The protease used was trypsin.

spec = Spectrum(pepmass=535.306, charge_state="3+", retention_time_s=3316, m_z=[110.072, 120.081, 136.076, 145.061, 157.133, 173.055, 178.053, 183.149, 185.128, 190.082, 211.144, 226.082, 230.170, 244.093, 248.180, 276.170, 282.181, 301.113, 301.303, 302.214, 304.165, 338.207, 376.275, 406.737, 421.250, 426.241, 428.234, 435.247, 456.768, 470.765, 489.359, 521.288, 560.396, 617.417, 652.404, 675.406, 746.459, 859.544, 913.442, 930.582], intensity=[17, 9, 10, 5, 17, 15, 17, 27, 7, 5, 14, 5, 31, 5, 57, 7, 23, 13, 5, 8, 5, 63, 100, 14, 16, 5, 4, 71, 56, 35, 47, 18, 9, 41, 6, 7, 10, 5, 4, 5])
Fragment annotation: 376.275 [y1], 489.359 [y2], 560.396 [y3], 617.417 [y4], 746.459 [y5], 859.544 [y6], 930.582 [y7], 173.055 [b2], 301.113 [b3], 145.061 [a2], 282.181 [internal-PIA], 136.076 [Imm-Y], 230.170 [tag ion]
Proposed peptide: GDQYPIALEGALK[TMT6plex] (confidence 90%)
Modified residues: a TMT 6/10/11-plex tag on K13
Chemical formula: C70[13C]4H119N16[15N]O22
Intensity explained: 38%
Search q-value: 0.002
Stretches of unproven order: G1-D2, Y4-I6